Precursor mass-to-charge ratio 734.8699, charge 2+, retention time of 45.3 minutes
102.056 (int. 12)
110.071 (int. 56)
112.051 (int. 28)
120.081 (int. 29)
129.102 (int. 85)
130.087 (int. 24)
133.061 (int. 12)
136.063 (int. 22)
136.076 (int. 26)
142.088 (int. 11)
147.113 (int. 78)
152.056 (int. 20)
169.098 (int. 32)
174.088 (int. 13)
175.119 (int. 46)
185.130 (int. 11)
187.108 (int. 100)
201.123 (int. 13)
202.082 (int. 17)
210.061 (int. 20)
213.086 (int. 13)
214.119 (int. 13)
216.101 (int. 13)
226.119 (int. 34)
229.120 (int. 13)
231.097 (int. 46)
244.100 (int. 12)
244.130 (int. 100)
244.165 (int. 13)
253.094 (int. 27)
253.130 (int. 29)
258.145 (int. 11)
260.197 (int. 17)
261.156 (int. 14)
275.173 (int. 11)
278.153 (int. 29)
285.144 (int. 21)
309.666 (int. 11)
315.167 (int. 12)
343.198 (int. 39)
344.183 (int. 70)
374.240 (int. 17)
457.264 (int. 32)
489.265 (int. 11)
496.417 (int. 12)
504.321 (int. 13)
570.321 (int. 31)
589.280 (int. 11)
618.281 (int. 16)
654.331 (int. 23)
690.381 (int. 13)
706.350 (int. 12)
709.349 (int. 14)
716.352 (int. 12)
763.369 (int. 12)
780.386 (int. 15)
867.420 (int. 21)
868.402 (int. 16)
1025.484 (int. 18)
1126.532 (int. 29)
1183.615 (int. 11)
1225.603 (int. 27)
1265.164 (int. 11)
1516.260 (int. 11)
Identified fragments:
147.113 → y1+
261.156 → y2+
374.240 → y3+
489.265 → y4+
709.349 → y6+
780.386 → y7+
867.420 → y8+
1025.484 → y10+
1126.532 → y11+
1225.603 → y12+
706.350 → y13++
244.130 → b2+
343.198 → b3+
129.102 → y1-H2O+
130.087 → y1-NH3+
763.369 → y7-NH3+
226.119 → b2-H2O+
136.076 → imm. Y
ID: GK[Carboxymethyl]VTSASAGYDLNK - 75%
Neutral mass: 1467.725 Da

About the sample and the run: The study covers Caenorhabditis elegans and Homo sapiens. The protein sample was treated with trypsin for digestion. Recorded with HCD fragmentation (instrument: Q Exactive HF).